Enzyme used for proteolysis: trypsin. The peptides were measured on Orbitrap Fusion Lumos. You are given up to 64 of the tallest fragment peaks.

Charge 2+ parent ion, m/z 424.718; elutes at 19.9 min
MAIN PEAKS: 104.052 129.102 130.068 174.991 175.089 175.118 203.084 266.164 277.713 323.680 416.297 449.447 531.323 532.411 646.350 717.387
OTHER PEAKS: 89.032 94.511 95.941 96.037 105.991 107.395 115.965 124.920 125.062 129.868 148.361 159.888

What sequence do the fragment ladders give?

A precursor at m/z 424.718 with charge 2+ means a neutral mass of 847.421 Da.

Start at 19.018 (water plus a proton) and follow the y series from the C-terminus:
y1 175.118: +156.100 = R
y3 416.297: +241.179 = tentatively K + L/I, order unknown
y4 531.323: +115.026 = D
y5 646.350: +115.027 = D
y6 717.387: +71.037 = A
The gap from the last y ion to the whole peptide (MH+) is 131.04, which corresponds to M

Result: MADD<gap 241.179>R, incomplete where a mass is shown.

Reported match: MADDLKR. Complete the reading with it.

Gap 241.179 -> LK (241.179)
Peptide mass: 847.422 Da (calculated).

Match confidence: 0.99
Peak assignments: 104.052 -> imm(M) | 175.089 -> a2 | 175.118 -> y1 | 203.084 -> b2 | 266.164 -> y4++ | 323.680 -> y5++ | 416.297 -> y3 | 531.323 -> y4 | 646.350 -> y5 | 717.387 -> y6